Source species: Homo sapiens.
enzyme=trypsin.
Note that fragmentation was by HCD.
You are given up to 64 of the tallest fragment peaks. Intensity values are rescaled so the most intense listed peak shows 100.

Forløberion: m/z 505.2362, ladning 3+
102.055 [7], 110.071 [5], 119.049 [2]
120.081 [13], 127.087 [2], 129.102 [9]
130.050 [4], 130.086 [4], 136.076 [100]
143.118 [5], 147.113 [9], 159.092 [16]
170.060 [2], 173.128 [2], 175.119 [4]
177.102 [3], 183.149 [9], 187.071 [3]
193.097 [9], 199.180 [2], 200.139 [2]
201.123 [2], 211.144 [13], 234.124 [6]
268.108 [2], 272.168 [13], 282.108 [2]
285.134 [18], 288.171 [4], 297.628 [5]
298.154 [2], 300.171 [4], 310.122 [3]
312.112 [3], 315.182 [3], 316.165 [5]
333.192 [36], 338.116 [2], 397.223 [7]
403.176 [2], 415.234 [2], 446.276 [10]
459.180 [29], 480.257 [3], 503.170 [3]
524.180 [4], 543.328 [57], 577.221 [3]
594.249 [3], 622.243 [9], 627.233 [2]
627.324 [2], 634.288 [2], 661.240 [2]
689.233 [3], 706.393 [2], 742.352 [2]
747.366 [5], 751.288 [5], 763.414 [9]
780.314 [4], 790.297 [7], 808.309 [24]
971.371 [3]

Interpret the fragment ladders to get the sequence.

The precursor has m/z 505.2362 and charge 3+, which gives a neutral mass of 1512.687 Da.

y series, read from the C-terminus, beginning at water plus a proton (19.018):
y1 147.113: +128.095 = K
y2 333.192: +186.079 = W
y3 446.276: +113.084 = L/I
y4 543.328: +97.052 = P
y5 706.393: +163.065 = Y
y6 763.414: +57.021 = G
Last y -> MH+ (whole peptide): 750.28 = a gap, not read here

From a start of one proton (1.007), the b ions read from the N-terminal end:
b? 459.180: +458.173 = a gap, not read here
b? 622.243: +163.063 = Y
b? 751.288: +129.045 = E
b? 808.309: +57.021 = G
b? 971.371: +163.062 = Y

What the steps support is {458.173}YEGYPLWK; they leave the rest open. Each L may be isoleucine.

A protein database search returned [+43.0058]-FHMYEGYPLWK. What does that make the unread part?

458.173 Da is [+43.0058]-FHM, whose residues add up to 458.174.
Its calculated mass is 1512.686 Da, and the precursor gives 1512.687.

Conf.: very strong
Labelled peaks: imm E 102.055; imm H 110.071; imm F 120.081; y1-18 129.102; y1-17 130.086; imm Y 136.076; y1 147.113; imm W 159.092; int. PL-28 183.149; int. EG 187.071; int. PL 211.144; y4^2+ 272.168; int. LW 300.171; y2-18 315.182; y2-17 316.165; y2 333.192; int. PLW 397.223; y3 446.276; b3 459.180; y4 543.328; a4 594.249; b4 622.243; y5 706.393; b5 751.288; y6 763.414; a6 780.314; b6-18 790.297; b6 808.309; b7 971.371